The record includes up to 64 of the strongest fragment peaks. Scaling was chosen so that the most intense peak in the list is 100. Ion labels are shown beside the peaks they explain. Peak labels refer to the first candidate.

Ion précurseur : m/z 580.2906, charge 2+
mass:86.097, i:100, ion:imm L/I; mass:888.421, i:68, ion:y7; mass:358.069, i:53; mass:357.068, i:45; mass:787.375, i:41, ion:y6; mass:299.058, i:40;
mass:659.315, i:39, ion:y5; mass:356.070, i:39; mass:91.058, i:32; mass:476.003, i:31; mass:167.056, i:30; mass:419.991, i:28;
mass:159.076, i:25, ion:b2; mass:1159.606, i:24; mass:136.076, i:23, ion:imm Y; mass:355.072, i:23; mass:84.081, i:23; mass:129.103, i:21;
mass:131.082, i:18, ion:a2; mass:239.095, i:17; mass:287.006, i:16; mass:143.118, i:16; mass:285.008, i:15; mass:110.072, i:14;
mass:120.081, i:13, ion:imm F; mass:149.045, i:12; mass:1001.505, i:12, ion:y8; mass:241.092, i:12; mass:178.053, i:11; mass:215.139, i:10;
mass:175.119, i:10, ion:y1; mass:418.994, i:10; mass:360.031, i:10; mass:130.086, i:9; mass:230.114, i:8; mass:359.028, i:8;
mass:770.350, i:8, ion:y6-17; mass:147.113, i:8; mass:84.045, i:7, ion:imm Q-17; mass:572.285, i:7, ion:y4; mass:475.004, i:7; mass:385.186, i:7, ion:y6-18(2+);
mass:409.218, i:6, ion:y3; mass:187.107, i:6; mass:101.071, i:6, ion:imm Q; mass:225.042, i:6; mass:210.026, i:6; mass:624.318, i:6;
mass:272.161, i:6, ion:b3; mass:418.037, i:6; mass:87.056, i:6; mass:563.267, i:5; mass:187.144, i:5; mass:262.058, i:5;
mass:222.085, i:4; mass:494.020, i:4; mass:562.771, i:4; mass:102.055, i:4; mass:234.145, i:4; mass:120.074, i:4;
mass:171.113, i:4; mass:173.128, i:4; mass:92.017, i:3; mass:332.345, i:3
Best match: SALTQSYSFR [secure, 99%]
Modified residues: none
Formula: C51H78N14O17
Precursor error: -0.2 ppm
Intensity explained: 38%
Bond coverage: 7 of 9
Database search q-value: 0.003
Measured neutral mass: 1158.567 Da
Cleavage: one end was not made by the enzyme
Order not fixed by the main ion series: S1-A2, S8-F9

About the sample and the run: The sample was taken from Flavobacterium johnsoniae. The sample: strain: CJ1827 (streptomycin-resistant derivative of ATCC 17061); material: cell lysate; medium: Casitone Yeast Extract (CYE); extract: anti-GFP co-immunoprecipitation after DSSO cross-linking. The protease used was trypsin. Which instrument? Q Exactive Plus. Where isotope peaks gave a fragment's charge, it was converted to its singly charged m/z.